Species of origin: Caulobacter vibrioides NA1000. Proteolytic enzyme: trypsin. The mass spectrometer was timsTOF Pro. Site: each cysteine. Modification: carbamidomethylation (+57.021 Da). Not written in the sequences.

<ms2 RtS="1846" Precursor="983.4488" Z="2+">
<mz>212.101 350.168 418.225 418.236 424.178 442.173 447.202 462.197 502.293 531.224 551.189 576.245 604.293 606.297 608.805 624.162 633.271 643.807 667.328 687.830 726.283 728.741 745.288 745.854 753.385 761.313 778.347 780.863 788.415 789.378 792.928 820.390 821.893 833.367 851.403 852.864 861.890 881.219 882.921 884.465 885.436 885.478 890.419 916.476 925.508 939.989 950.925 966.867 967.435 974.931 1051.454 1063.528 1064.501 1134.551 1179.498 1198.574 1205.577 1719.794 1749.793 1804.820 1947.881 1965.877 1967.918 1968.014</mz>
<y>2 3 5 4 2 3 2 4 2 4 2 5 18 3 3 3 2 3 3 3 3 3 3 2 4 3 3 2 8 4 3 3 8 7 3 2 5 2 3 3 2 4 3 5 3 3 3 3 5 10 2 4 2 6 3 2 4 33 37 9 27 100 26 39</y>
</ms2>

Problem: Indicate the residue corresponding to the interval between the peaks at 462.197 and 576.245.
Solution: For a gap of 114.048, the match is asparagine (N), with residue mass 114.043.

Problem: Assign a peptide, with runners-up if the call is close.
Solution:
#1 DAGFANGQAAM(ox)QAIGEGDVK (confidence 0.99)

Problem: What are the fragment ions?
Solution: 418.225 -> y4 | 462.197 -> b5 | 576.245 -> b6 | 604.293 -> y6 | 633.271 -> b7 | 667.328 -> y13^2 | 761.313 -> b8 | 788.415 -> y8 | 890.419 -> y18^2 | 916.476 -> y9 | 974.931 -> prec-17^2 | 1063.528 -> y10 | 1134.551 -> y11 | 1205.577 -> y12

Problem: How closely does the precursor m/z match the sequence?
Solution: Since the calculated m/z is 983.4522, the error works out to -3.4 ppm.